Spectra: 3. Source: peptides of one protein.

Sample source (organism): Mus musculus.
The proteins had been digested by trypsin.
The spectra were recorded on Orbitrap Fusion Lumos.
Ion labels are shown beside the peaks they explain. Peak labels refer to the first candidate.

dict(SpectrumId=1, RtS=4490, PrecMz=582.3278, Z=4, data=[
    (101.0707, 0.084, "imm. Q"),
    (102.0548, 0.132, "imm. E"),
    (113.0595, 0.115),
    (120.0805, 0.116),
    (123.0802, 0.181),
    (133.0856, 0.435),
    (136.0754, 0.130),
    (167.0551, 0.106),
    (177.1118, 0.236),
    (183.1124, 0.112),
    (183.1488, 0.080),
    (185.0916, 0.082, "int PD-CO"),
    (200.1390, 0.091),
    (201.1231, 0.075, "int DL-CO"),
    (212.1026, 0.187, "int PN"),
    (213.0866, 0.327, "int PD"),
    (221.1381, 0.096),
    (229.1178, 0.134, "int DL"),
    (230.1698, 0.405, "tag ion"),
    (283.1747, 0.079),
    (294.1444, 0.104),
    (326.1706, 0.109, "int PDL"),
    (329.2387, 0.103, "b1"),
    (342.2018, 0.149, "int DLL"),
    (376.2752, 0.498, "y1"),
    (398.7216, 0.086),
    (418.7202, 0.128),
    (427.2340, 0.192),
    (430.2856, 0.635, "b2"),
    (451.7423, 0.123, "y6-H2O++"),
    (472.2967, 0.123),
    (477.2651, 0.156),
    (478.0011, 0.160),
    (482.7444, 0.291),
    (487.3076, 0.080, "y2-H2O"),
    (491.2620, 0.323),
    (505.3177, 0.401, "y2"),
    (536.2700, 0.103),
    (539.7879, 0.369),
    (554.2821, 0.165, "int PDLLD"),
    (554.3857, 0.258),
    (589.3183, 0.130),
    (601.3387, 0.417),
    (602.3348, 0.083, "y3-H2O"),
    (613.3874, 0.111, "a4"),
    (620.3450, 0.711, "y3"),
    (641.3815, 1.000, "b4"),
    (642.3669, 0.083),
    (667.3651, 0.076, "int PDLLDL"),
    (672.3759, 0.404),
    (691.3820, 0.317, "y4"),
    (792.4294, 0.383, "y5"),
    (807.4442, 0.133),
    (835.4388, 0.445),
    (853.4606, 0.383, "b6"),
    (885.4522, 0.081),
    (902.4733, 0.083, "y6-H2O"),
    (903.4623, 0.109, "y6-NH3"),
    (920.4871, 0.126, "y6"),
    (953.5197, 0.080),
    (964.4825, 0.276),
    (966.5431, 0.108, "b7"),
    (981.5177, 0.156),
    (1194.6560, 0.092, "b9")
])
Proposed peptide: [+229.1629]-VTPNPDLLDLVQTADEK[+229.1629] 99%

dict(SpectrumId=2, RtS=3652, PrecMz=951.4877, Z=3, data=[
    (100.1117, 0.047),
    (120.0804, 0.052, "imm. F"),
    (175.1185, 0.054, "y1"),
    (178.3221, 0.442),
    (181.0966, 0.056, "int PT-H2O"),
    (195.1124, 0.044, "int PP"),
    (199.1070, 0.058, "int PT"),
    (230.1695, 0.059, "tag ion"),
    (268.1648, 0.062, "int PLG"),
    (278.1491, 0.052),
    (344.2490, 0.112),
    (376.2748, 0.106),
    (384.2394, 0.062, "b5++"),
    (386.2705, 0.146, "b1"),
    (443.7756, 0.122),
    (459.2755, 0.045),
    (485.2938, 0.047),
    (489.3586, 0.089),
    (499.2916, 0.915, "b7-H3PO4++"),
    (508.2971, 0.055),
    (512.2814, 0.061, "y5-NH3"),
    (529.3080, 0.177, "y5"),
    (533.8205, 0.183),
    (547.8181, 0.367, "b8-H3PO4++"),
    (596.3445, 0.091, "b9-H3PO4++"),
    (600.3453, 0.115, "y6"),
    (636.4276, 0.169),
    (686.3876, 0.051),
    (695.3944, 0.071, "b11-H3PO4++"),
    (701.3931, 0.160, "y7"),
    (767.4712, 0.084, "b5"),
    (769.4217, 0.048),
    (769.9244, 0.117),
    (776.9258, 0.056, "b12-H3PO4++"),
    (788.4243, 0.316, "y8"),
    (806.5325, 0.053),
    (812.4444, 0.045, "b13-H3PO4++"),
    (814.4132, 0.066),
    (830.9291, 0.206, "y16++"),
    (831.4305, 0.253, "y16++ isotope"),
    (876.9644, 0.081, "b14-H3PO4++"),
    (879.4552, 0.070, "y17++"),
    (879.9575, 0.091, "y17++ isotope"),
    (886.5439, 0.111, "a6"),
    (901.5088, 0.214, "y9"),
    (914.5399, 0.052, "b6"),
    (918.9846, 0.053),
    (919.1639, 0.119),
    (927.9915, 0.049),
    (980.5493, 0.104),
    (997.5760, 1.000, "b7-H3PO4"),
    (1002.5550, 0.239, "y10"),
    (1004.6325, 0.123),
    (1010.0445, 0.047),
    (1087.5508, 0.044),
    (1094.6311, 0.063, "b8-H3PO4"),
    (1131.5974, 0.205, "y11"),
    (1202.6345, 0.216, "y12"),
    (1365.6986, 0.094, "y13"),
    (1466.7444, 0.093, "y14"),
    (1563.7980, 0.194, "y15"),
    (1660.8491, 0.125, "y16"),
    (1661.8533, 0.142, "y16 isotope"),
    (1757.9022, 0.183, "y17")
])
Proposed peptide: [+229.1629]-RPLGNFT[+79.9663]PPPTYAETLSTAPVASR 99%

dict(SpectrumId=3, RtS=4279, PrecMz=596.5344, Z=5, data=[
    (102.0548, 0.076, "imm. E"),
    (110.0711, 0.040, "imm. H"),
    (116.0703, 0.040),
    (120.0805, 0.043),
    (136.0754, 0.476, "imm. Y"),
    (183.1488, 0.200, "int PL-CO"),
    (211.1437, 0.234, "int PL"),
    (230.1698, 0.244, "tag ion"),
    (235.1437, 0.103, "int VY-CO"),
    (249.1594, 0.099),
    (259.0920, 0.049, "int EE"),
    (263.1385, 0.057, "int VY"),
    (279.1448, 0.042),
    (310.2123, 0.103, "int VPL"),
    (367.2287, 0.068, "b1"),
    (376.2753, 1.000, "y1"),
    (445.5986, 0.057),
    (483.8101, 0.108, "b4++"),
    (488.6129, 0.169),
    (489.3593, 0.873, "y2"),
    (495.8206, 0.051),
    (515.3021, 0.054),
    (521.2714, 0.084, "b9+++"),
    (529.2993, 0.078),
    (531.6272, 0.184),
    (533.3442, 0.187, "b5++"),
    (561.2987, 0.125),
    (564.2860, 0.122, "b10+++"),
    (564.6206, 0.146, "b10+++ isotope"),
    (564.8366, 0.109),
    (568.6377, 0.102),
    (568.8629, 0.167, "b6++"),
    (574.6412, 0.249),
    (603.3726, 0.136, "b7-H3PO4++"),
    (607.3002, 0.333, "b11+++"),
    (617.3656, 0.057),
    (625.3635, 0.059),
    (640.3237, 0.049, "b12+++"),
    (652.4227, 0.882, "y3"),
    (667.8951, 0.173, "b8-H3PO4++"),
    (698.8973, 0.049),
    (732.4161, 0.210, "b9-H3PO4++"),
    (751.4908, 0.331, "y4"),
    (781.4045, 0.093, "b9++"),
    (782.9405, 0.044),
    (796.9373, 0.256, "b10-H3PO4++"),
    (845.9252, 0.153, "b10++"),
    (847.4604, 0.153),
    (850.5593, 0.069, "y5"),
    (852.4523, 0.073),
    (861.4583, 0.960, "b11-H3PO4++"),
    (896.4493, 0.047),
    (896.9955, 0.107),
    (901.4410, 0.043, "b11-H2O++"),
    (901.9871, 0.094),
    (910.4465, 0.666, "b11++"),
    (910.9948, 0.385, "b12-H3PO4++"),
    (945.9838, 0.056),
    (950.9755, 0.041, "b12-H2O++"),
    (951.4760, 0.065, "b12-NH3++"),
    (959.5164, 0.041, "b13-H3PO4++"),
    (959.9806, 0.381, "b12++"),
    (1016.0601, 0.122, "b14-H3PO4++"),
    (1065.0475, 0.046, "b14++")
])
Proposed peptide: [+229.1629]-HLEK[+229.1629]VAS[+79.9663]EEEEVPLVVYLK[+229.1629] 99%

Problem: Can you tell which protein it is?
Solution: Synaptopodin (Synpo, Q8CC35).

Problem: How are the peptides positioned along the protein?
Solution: HLEKVASEEEEVPLVVYLK (252-270), RPLGNFTPPPTYAETLSTAPVASR (541-564), VTPNPDLLDLVQTADEK (620-636).

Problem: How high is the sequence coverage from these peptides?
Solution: The peptides cover 60 of the 929 residues, i.e. 6%.